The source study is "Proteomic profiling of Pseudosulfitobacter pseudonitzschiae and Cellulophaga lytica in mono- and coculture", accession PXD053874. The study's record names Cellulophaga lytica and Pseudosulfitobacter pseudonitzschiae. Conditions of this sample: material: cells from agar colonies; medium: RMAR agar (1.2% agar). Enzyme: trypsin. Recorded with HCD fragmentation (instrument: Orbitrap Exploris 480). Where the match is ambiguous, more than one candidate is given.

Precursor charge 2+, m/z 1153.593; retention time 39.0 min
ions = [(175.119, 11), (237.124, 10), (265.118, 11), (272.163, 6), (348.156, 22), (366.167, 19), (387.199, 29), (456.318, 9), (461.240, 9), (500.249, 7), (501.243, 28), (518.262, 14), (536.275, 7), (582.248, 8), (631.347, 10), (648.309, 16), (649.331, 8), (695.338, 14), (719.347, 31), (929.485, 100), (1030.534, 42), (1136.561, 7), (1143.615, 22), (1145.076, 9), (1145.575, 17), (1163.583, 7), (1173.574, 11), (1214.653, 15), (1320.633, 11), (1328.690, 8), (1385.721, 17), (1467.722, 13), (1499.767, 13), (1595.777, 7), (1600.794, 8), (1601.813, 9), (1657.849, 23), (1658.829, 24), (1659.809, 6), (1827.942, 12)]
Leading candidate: TYTIGLGTNGNALTPIAFNPDR
ID confidence: confident
Mods: none | Formula: C102H160N28O33 | Backbone bonds with an ion: 18 of 21 | Observed mass: 2305.171 Da
Ions assigned:
175.119 → y_1
237.124 → a_2
265.118 → b_2
272.163 → internal-TIG
348.156 → b_3-H2O
366.167 → b_3
387.199 → y_3
461.240 → b_4-H2O
501.243 → y_4
518.262 → b_5-H2O
536.275 → b_5
631.347 → b_6-H2O
648.309 → y_5
719.347 → y_6
929.485 → y_8
1030.534 → y_9
1143.615 → y_10
1145.076 → precursor-NH3++
1145.575 → b_12-H2O
1163.583 → b_12
1214.653 → y_11
1328.690 → y_12
1385.721 → y_13
1499.767 → y_14
1600.794 → y_15
1657.849 → y_16
1827.942 → y_18
Likely interfering peptide: QLENNLQFFSNASEDNPLVK, charge 2, m/z 1154.07; its peaks: y_4 456.318, y_11 1173.574, y_13 1467.722, y_14 1595.777